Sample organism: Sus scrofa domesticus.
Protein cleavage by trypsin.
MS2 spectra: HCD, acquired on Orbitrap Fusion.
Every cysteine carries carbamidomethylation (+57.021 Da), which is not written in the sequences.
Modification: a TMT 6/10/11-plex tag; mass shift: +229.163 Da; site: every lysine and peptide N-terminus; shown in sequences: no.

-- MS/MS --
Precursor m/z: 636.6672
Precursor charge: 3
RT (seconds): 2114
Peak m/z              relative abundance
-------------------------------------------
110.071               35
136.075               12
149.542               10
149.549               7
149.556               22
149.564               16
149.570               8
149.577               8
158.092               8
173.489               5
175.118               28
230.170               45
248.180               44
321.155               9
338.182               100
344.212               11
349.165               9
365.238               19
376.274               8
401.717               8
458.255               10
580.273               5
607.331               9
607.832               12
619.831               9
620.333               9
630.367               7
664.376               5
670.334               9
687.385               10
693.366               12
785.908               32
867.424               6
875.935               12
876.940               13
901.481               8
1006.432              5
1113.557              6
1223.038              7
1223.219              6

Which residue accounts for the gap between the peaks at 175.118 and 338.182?
Between the peaks lies a gap of 163.064, matching tyrosine (Y), for which the residue mass is 163.063.

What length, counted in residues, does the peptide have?
It contains 12 residues.

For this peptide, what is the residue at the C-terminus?
R (arginine).

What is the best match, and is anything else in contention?
1) NNPDKGEIEDYR [99%]

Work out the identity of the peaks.
338.182: y_2+, 230.170: intact tag, 785.908: b_10++, 175.118: y_1+, 136.075: imm(Y), 607.832: b_7++ isotope, 344.212: b_1+, 458.255: b_2+, 321.155: y_2-NH3+, 670.334: b_4+, 620.333: y_8++ isotope, 607.331: b_7++, 619.831: y_8++, 158.092: y_1-NH3+